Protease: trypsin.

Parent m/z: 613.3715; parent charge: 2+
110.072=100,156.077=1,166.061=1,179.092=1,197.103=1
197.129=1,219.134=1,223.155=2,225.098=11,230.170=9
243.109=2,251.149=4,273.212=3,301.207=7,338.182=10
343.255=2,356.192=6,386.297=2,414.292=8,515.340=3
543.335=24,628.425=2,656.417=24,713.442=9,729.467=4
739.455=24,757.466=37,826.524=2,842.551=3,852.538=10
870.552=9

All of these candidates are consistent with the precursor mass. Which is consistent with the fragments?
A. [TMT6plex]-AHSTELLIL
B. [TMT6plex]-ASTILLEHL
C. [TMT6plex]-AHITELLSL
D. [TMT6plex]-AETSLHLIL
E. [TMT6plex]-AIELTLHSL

Option E. Matched b and y ions per candidate: 1 for A, 1 for B, 2 for C, 1 for D and 8 for E.

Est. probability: 99%
What each peak is:
110.072 → Imm-H
197.103 → internal HS-CO
219.134 → y(2)
223.155 → internal LH-CO
225.098 → internal HS
230.170 → cleaved tag
251.149 → internal LH
273.212 → a(1)
301.207 → b(1)
338.182 → y(3)-H2O
356.192 → y(3)
386.297 → a(2)
414.292 → b(2)
515.340 → a(3)
543.335 → b(3)
628.425 → a(4)
656.417 → b(4)
729.467 → a(5)
739.455 → b(5)-H2O
757.466 → b(5)
842.551 → a(6)
852.538 → b(6)-H2O
870.552 → b(6)